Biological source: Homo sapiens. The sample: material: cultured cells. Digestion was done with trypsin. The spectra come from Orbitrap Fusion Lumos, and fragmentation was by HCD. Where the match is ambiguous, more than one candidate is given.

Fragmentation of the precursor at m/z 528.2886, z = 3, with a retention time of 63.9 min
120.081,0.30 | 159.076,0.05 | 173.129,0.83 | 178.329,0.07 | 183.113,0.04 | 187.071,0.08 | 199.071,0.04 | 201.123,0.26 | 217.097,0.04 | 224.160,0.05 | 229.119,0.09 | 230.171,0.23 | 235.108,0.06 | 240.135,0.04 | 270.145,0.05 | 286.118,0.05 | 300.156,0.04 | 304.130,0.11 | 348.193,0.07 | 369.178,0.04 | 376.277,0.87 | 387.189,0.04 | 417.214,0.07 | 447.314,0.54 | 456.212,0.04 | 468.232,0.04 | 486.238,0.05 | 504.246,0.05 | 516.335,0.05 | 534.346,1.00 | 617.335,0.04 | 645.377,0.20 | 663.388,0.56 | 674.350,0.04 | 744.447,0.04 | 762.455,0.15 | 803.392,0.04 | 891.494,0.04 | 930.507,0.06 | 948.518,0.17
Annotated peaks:
* 120.081 = immonium F
* 159.076 = int(SA)
* 173.129 = a_2
* 183.113 = b_2-H2O
* 187.071 = int(GE)
* 201.123 = b_2
* 217.097 = int(FS-H2O)
* 224.160 = y_2^2
* 229.119 = int(EV)
* 230.171 = intact tag
* 235.108 = int(FS)
* 300.156 = int(IGE)
* 348.193 = b_3
* 376.277 = y_1
* 387.189 = int(SIGE)
* 417.214 = b_4-H2O
* 447.314 = y_2
* 504.246 = b_5-H2O
* 516.335 = y_3-H2O
* 534.346 = y_3
* 617.335 = b_6-H2O
* 645.377 = y_4-H2O
* 663.388 = y_4
* 674.350 = b_7-H2O
* 744.447 = y_5-H2O
* 762.455 = y_5
* 803.392 = b_8-H2O
* 891.494 = y_6
* 930.507 = y_7-H2O
* 948.518 = y_7
First choice: SLFSSIGEVESAK(+229.16)
Match probability: 99%
Mods: a TMT 6/10/11-plex tag on K13
Cleavages seen: 9 of 12
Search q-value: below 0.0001
Neutral mass: 1581.844 Da
Stretches of unproven order: S1-L2, S4-I6